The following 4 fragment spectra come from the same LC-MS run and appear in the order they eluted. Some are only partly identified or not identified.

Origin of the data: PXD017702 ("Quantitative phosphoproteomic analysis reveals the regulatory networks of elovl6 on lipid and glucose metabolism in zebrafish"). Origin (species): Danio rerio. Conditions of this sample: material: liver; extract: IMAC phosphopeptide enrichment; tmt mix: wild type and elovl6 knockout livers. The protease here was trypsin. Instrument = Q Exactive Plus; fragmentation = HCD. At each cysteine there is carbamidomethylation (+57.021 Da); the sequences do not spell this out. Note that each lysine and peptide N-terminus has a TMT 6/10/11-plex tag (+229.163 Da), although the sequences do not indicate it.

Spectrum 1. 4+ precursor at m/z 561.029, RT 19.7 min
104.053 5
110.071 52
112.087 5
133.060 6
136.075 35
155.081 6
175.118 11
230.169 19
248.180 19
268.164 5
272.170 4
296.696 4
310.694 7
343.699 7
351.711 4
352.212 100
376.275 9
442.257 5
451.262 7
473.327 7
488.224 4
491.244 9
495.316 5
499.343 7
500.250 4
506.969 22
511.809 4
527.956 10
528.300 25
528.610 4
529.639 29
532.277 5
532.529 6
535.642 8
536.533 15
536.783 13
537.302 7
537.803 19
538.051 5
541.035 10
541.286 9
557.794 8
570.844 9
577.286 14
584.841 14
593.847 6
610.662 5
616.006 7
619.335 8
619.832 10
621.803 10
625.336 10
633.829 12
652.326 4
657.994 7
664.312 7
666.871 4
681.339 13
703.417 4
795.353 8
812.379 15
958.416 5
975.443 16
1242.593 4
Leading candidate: RPHT[Phospho]PTPGIYMGRPTHN (prob. 0.98)
Protein match: Transformer-2 protein homolog alpha (tra2a, Q7T2A0)
Protein's organism: Danio rerio
Peak labels: 104.053 (imm. M), 110.071 (imm. H), 112.087 (imm. R-NH3), 133.060 (y1), 136.075 (imm. Y), 155.081 (int(PG)), 230.169 (tag ion), 268.164 (int(PGI)), 310.694 (b3²⁺), 352.212 (b4-H3PO4²⁺), 451.262 (b6-H3PO4²⁺), 488.224 (y8²⁺), 491.244 (b6-H2O²⁺), 500.250 (b6²⁺), 528.300 (b8-H3PO4²⁺), 536.533 (parent-H3PO4⁴⁺), 536.783 (parent-H3PO4⁴⁺ 13C), 577.286 (b8²⁺), 584.841 (b9-H3PO4²⁺), 621.803 (y11²⁺), 633.829 (b9²⁺), 657.994 (b15³⁺), 664.312 (y6-NH3), 681.339 (y6), 703.417 (b4-H3PO4), 795.353 (y7-NH3), 812.379 (y7), 958.416 (y8-NH3), 975.443 (y8), 1242.593 (y11)

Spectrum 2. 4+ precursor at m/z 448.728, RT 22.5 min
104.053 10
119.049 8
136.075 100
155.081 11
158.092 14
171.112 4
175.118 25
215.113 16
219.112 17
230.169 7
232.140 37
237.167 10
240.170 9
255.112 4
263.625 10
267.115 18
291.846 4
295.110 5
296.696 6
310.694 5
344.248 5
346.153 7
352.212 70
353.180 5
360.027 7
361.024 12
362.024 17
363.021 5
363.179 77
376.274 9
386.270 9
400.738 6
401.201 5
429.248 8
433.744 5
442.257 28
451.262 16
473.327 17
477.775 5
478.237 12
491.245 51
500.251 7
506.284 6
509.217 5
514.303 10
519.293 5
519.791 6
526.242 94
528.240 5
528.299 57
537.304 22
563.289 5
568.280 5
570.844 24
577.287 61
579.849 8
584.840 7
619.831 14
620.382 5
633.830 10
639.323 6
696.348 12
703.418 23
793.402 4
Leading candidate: RPHT[Phospho]PTPGIYMGR (prob. 0.99)
Peak labels: 104.053 (imm. M), 136.075 (imm. Y), 155.081 (int(PG)), 158.092 (y1-NH3), 171.112 (int(GI)), 175.118 (y1), 215.113 (y2-NH3), 230.169 (tag ion), 232.140 (y2), 255.112 (y4-NH3²⁺), 263.625 (y4²⁺), 267.115 (int(YM-CO)), 295.110 (int(YM)), 310.694 (b3²⁺), 346.153 (y3-NH3), 352.212 (b4-H3PO4²⁺), 353.180 (int(PTPG)), 363.179 (y3), 386.270 (b1), 400.738 (b5-H3PO4²⁺), 401.201 (b4²⁺), 451.262 (b6-H3PO4²⁺), 491.245 (b6-H2O²⁺), 500.251 (b6²⁺), 509.217 (y4-NH3), 526.242 (y4), 528.299 (b8-H3PO4²⁺), 568.280 (b8-H2O²⁺), 577.287 (b8²⁺), 584.840 (b9-H3PO4²⁺), 620.382 (b3), 633.830 (b9²⁺), 639.323 (y5), 696.348 (y6), 703.418 (b4-H3PO4), 793.402 (y7)

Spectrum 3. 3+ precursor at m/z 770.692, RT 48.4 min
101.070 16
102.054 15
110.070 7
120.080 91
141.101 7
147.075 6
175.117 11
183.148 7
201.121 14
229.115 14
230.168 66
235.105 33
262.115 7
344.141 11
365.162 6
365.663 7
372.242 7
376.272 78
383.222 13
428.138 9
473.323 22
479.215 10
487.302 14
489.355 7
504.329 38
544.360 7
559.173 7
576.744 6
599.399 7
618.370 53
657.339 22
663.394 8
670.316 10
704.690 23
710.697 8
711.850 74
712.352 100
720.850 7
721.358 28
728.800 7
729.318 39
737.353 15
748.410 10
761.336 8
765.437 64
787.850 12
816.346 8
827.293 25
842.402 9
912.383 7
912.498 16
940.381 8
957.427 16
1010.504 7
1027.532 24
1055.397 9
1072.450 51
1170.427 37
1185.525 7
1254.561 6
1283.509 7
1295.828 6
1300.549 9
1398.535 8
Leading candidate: EAS[Phospho]DDLDDLN[Deamidated]FFNQK (prob. 0.90)
Protein match: Eukaryotic translation initiation factor 2 subunit 2 (eif2s2, Q6NY78)
Protein's organism: Danio rerio
Peak labels: 101.070 (imm. Q), 102.054 (imm. E), 120.080 (imm. F), 201.121 (int(DL-CO)), 229.115 (int(DL)), 230.168 (tag ion), 262.115 (int(FN)), 344.141 (int(DDL)), 376.272 (y1), 383.222 (y4²⁺), 487.302 (y2-NH3), 504.329 (y2), 618.370 (y3), 729.318 (b5-H3PO4), 748.410 (y4-NH3), 765.437 (y4), 827.293 (b5), 842.402 (b6-H3PO4), 912.383 (a6), 912.498 (y5), 940.381 (b6), 957.427 (b7-H3PO4), 1010.504 (y6-NH3), 1027.532 (y6), 1055.397 (b7), 1072.450 (b8-H3PO4), 1170.427 (b8), 1185.525 (b9-H3PO4), 1283.509 (b9), 1300.549 (b10-H3PO4), 1398.535 (b10)

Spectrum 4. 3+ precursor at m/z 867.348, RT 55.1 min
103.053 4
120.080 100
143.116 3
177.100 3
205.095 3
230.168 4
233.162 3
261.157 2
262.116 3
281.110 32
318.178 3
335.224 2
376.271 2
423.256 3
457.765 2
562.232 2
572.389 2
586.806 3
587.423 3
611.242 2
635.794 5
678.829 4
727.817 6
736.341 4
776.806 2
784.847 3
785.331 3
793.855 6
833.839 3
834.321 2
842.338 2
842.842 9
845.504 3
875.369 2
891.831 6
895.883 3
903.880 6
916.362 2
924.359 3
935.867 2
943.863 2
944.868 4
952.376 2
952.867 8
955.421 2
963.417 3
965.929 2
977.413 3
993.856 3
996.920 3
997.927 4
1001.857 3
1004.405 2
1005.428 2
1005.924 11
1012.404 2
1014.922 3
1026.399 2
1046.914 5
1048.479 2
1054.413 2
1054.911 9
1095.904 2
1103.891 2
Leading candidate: KEES[Phospho]EES[Phospho]DEDM[Oxidation]GFGLFD picked at isotope +2 (prob. 0.60); alternatively another sequence or form (prob. 0.40)
Peak labels: 120.080 (imm. F), 177.100 (int(GF-CO)), 205.095 (int(GF)), 230.168 (tag ion), 233.162 (int(LF-CO)), 261.157 (int(LF)), 262.116 (int(GFG)), 281.110 (y2), 318.178 (int(FGL)), 423.256 (b3²⁺), 457.765 (b4-H3PO4²⁺), 586.806 (b6-H3PO4²⁺), 587.423 (b1), 635.794 (b6²⁺), 727.817 (b8-H3PO4²⁺), 776.806 (b8²⁺), 845.504 (b3)